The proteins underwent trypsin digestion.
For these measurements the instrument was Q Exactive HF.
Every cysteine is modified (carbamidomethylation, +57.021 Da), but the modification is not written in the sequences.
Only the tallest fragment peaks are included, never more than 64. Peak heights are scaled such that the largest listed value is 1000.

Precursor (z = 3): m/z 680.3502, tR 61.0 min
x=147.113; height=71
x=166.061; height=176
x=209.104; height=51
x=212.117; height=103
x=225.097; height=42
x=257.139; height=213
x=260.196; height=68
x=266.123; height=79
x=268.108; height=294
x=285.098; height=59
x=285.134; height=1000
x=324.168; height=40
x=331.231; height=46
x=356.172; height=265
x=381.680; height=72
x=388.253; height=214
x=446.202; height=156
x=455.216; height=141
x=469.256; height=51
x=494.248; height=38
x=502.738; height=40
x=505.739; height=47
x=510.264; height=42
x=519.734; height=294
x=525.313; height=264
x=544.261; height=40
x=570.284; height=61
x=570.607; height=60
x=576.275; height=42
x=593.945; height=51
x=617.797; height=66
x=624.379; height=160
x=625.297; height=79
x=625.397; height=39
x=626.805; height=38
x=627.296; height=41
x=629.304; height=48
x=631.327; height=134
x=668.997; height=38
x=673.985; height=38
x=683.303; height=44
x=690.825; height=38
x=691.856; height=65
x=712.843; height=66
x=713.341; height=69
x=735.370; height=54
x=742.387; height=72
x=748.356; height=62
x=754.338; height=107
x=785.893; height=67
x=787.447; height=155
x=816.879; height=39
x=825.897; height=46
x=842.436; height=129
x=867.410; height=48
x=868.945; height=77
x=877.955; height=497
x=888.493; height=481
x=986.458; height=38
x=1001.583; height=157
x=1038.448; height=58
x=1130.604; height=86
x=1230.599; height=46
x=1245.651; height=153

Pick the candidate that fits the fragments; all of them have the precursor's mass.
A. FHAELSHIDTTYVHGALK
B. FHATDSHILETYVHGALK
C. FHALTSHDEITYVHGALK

Selected: C, FHALTSHDEITYVHGALK.

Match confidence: firm, 99%
What each peak is:
ion	m/z
b2	285.134
y16++	877.955
y8	888.493
b9++	519.734
b3	356.172
y5	525.313
y4	388.253
a2	257.139
y6	624.379
y9	1001.583
b8-H2O++	446.202
y7	787.447
y11	1245.651
b8++	455.216
y17+++	631.327
y15++	842.436
y10	1130.604
internal HGA	266.123
y16-H2O++	868.945
y1	147.113
y2	260.196
y14++	785.893
b11-H2O++	617.797
y12++	691.856
b9	1038.448
y13++	735.370
b4	469.256
internal HA	209.104
y3	331.231
b10++	576.275
internal SH	225.097
b11++	626.805